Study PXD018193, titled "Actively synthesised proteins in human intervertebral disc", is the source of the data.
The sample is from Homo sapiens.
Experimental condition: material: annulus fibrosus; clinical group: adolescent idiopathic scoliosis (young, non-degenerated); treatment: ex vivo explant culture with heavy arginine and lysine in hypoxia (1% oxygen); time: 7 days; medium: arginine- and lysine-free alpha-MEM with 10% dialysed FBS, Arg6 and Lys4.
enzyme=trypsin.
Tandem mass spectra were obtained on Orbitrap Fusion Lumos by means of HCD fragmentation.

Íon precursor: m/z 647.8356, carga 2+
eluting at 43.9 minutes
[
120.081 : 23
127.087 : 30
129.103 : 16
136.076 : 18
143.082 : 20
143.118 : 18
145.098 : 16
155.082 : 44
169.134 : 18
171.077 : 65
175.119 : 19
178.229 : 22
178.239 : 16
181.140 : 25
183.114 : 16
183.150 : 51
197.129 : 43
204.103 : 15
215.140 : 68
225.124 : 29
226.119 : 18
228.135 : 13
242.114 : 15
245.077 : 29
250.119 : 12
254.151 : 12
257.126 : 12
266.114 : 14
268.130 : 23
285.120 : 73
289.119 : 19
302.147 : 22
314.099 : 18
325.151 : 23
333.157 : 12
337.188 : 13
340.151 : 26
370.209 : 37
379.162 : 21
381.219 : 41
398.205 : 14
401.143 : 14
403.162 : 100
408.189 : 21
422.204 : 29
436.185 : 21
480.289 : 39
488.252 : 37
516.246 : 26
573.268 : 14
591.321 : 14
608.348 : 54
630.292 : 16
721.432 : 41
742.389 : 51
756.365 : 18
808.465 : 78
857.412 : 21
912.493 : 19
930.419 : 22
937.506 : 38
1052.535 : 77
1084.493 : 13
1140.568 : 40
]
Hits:
1. ELDESLQVAER(+6) (confidence 0.99)
Molecular formula: C47[13C]6H89N15O22
Calculated mass: 1293.6508 Da
Precursor mass error: +4.5 ppm
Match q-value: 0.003
Species: Homo sapiens
Measured neutral mass: 1293.657 Da
Fragment annotation:
  181.140 y1
  215.140 a2
  225.124 b2-H2O
  340.151 b3-H2O
  381.219 y3
  480.289 y4
  591.321 y5-NH3
  608.348 y5
  721.432 y6
  808.465 y7
  937.506 y8
  1052.535 y9